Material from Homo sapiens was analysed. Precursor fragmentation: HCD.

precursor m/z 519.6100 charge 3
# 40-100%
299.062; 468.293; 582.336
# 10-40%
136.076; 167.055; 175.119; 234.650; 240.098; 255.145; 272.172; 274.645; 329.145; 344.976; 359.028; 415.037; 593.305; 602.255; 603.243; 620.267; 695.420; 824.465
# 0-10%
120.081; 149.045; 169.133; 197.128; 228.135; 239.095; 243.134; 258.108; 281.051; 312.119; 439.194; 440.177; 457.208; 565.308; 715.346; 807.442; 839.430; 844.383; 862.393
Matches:
1. QAEQYLEINPVPR 0.95
Chemical formula: C69H109N19O22
Explained intensity: 67%
Bond coverage: 9 of 12
Protein match: Carboxylesterase 3 (CES3, Q6UWW8)
Position in protein: 522-534
Neutral mass: 1555.808 Da
Order not fixed by the main ion series: Q1-E3, P10-V11
Labelled peaks: [(136.076, "immonium Y"), (169.133, "int(PV-CO)"), (175.119, "y1"), (197.128, "int(PV)"), (228.135, "int(IN)"), (234.650, "y4^2+"), (240.098, "int(EQ-H2O)"), (243.134, "int(LE)"), (255.145, "y2-NH3"), (258.108, "int(EQ)"), (272.172, "y2"), (312.119, "b3-NH3"), (329.145, "b3"), (439.194, "b4-H2O"), (440.177, "b4-NH3"), (457.208, "b4"), (468.293, "y4"), (565.308, "y5-NH3"), (582.336, "y5"), (602.255, "b5-H2O"), (603.243, "b5-NH3"), (620.267, "b5"), (695.420, "y6"), (715.346, "b6-H2O"), (807.442, "y7-NH3"), (824.465, "y7"), (844.383, "b7-H2O"), (862.393, "b7")]